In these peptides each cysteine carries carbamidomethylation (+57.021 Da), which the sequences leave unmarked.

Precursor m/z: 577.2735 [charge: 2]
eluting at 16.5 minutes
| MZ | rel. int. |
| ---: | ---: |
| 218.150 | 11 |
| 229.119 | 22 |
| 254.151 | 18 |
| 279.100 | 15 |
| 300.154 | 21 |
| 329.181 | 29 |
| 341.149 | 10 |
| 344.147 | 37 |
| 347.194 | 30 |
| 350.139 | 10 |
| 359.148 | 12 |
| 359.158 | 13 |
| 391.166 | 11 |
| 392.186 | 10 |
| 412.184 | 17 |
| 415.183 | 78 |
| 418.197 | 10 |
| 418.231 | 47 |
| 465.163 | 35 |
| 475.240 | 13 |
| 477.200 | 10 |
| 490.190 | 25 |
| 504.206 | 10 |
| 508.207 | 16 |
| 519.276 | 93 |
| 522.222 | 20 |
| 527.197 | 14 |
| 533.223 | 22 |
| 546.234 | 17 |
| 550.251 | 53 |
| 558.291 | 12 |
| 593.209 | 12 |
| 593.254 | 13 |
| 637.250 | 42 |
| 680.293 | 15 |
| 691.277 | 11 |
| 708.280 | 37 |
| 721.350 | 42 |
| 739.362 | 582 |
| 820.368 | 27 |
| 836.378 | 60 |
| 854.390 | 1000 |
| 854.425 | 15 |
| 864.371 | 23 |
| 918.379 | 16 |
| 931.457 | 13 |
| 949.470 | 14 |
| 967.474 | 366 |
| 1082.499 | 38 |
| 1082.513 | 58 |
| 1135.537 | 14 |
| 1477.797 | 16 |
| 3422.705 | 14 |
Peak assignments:
y8 854.390
y7 739.362
y9 967.474
y5 519.276
b4 415.183
y8-H2O 836.378
y4 418.231
y7-H2O 721.350
y10 1082.499
int. DID 344.147
y3 347.194
y3-H2O 329.181
int. DI 229.119
b3 300.154
b9-H2O 918.379
int. DY 279.100
y9-H2O 949.470
int. GTAE 359.158
y9-H2O++ 475.240
y6-H2O 558.291
y2 218.150
Proposed peptide: ADIDYGTAEAK
Est. probability: 99%
Close rivals: none found
Molecular formula: C49H76N12O20; Theoretical neutral mass: 1152.5299 Da; Bond coverage: 8 of 10; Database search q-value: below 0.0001; Taxon: Brucella abortus; Neutral mass: 1152.532 Da

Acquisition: The sample comes from Brucella abortus. Recorded for this sample: material: cell lysate; extract: Strep-tag affinity pull-down of MpcA (MagStrep XT beads). Cleavage enzyme: trypsin. The peptides were measured on timsTOF Pro.